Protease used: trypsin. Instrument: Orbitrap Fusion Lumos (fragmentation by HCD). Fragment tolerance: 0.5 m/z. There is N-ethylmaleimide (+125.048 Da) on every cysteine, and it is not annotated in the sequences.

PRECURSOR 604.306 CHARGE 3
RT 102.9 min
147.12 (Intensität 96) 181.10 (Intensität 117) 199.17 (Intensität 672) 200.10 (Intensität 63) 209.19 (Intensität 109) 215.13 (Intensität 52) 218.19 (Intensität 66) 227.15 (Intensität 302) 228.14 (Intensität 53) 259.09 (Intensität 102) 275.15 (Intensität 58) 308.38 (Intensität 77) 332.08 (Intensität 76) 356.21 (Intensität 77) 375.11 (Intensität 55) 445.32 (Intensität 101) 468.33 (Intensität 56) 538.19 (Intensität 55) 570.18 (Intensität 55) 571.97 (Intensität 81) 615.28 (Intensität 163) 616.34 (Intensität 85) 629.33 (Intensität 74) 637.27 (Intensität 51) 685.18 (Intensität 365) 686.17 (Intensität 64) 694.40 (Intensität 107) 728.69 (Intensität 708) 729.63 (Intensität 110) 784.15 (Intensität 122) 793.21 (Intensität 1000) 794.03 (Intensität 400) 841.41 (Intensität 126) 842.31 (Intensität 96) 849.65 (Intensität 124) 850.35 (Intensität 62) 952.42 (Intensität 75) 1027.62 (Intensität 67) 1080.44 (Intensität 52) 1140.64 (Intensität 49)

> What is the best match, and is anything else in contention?
1) [+42.0106]-ALLQM[+15.9949]VQQFGVDFEK - fairly confident, 85%
2) something else - doubtful, 15%

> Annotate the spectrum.
147.12 y1, 199.17 a2, 209.19 b2-18, 227.15 b2, 259.09 y2-17, 468.33 b4, 538.19 y4, 615.28 b5, 616.34 b5 isotope, 694.40 y6, 784.15 y13-18^2+, 793.21 y13^2+, 841.41 y7, 849.65 y14^2+, 1080.44 y9-17